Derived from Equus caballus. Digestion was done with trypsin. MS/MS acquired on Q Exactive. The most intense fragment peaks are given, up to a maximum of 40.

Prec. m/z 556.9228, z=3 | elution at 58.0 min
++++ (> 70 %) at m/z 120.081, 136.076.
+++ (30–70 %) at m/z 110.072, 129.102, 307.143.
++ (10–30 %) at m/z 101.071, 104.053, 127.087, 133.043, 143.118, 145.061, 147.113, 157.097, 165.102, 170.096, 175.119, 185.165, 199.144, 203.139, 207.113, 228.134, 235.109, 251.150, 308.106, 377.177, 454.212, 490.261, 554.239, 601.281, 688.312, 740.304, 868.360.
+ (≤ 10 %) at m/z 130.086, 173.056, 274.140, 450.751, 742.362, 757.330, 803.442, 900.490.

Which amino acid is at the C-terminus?
K, that is, lysine.

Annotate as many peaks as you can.
y1 at 147.113 | y2 at 307.143 | y3 at 454.212 | y4 at 601.281 | y5 at 688.312 | b2 at 173.056 | b5 at 554.239 | b7 at 740.304 | b8 at 868.360 | y1-H2O at 129.102 | y1-NH3 at 130.086 | a2 at 145.061 | int. SF-CO at 207.113 | int. SF at 235.109 | int. LH at 251.150 | int. FC(cam) at 308.106 | imm(Q) at 101.071 | imm(M) at 104.053 | imm(H) at 110.072 | imm(F) at 120.081 | imm(C(cam)) at 133.043

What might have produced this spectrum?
{"N(deam)GMLHGEQISFFC(cam)K": 0.98}